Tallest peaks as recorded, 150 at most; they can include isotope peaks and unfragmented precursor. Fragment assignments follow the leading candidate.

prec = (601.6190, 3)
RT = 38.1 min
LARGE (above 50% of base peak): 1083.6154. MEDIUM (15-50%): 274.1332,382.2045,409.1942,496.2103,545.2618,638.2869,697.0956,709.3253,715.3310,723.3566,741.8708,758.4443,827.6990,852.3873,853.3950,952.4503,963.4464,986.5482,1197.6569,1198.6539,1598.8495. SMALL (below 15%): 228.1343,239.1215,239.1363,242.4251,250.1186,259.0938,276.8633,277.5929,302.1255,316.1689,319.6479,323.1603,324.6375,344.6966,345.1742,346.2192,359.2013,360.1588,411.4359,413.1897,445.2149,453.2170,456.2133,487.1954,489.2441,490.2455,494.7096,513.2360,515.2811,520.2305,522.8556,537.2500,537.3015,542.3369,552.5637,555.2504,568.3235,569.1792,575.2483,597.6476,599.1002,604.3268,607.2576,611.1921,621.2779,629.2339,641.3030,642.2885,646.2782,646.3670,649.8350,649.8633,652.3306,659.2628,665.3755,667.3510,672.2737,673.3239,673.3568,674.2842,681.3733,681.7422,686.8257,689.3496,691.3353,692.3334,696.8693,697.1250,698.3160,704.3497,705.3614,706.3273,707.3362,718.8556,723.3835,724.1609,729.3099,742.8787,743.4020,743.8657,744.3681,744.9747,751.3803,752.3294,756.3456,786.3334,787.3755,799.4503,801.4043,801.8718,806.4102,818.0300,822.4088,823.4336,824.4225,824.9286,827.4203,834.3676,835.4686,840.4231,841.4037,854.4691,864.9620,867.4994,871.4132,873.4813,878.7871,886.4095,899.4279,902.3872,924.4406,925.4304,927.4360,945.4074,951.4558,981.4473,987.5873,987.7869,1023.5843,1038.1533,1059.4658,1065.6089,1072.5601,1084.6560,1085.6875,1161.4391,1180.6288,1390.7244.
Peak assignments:
409.1942  y3+ +MMK
537.2500  y4+ +Q
723.3566  y6+ +SV
852.3873  y7+ +E
981.4473  y8+ +E
638.2869  b6+
319.6479  b6++
709.3253  b7+ +A
822.4088  b8+ +L
951.4558  b9+ +E
520.2305  y4-NH3+
706.3273  y6-NH3+
834.3676  y7-H2O+
963.4464  y8-H2O+
Putative IDs:
1. AAHTQEALEESVQMMK (90%)
Precursor mass error: +0.7 ppm
Explained intensity: 16%
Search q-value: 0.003
Measured neutral mass: 1801.835 Da
Order not fixed by the main ion series: A1-E6, S11-V12, M14-K16

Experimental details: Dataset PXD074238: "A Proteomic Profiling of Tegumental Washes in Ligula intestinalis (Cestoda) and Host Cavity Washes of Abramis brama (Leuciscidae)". Conditions of this sample: extract: PBS wash with protease inhibitors. Protein cleavage by trypsin. Instrument used: timsTOF Pro.